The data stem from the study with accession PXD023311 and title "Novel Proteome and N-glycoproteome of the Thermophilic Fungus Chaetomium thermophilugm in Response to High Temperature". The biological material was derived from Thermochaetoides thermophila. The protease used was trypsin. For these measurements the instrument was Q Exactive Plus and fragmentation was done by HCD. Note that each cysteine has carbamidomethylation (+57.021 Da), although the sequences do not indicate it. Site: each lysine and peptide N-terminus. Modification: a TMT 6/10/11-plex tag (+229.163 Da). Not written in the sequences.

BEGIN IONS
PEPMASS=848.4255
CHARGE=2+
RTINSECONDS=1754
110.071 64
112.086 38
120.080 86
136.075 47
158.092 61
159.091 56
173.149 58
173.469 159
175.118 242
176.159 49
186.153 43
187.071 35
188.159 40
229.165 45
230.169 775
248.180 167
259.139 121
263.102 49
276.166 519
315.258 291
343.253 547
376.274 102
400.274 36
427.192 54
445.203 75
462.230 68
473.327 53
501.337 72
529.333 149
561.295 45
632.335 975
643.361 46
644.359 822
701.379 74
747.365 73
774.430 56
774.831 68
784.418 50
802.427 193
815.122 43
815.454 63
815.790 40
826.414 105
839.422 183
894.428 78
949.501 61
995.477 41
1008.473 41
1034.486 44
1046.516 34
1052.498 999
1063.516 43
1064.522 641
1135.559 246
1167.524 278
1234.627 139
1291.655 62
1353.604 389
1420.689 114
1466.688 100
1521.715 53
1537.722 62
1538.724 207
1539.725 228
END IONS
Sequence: LWDGTFDAVGETR, secure
Modifications: only the fixed ones | Chemical formula: C73[13C]4H115N18[15N]O24 | Mass error: -6.0 ppm | Backbone bonds with an ion: 12 of 12 | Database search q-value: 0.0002 | Source protein: Gamma-glutamyltranspeptidase-like protein (CTHT_0004630, G0RXX5) | Residues: 520-532 | Species: Chaetomium thermophilum | Order taken from the database: none
Explained peaks: {"imm R-NH3": 112.09, "imm F": 120.08, "y1-NH3+": 158.09, "imm W": 159.09, "y1+": 175.12, "internal-DA": 187.07, "cleaved tag": 230.17, "y2-NH3+": 259.14, "internal-FD": 263.10, "y2+": 276.17, "a1+": 315.26, "b1+": 343.25, "y4-NH3+": 445.20, "y4+": 462.23, "a2+": 501.34, "b2+": 529.33, "y5+": 561.30, "y6+": 632.34, "b3+": 644.36, "b4+": 701.38, "y7+": 747.37, "a5+": 774.43, "b5-H2O+": 784.42, "b5+": 802.43, "prec-H2O++": 839.42, "y8+": 894.43, "b6+": 949.50, "y9+": 995.48, "y10-H2O+": 1034.49, "b7-H2O+": 1046.52, "y10+": 1052.50, "b7+": 1064.52, "b8+": 1135.56, "y11+": 1167.52, "b9+": 1234.63, "b10+": 1291.66, "y12+": 1353.60, "b11+": 1420.69}